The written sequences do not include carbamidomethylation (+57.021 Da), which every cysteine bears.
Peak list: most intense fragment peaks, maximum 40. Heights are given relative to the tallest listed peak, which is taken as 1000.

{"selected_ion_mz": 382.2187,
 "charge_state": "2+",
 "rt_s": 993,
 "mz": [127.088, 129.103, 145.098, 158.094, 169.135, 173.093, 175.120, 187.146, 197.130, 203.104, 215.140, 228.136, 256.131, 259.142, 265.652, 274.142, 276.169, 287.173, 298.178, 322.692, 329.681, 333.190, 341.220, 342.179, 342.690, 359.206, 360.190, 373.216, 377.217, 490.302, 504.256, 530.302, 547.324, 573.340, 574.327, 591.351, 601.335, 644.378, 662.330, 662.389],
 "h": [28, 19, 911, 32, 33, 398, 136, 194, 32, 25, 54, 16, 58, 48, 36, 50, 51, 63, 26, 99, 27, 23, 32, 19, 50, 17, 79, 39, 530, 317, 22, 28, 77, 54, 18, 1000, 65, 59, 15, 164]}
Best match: TATITTR [99%]
Error: -0.9 ppm | Matched intensity: 90% | Observed mass: 762.423 Da
Matched peaks: 175.12 -> y1; 276.17 -> y2; 377.22 -> y3; 490.30 -> y4; 591.35 -> y5; 662.39 -> y6; 173.09 -> b2; 274.14 -> b3; 158.09 -> y1-NH3; 259.14 -> y2-NH3; 359.21 -> y3-H2O; 360.19 -> y3-NH3; 573.34 -> y5-H2O; 574.33 -> y5-NH3; 287.17 -> y5-H2O(2+); 644.38 -> y6-H2O; 322.69 -> y6-H2O(2+); 256.13 -> b3-H2O; 145.10 -> a2; 373.22 -> precursor-H2O(2+); 187.15 -> int(TI-CO); 197.13 -> int(TI-H2O); 203.10 -> int(TT); 215.14 -> int(TI)

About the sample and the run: Proteins were subjected to digestion with trypsin. Fragment spectra were generated by HCD and measured on Orbitrap Exploris 480.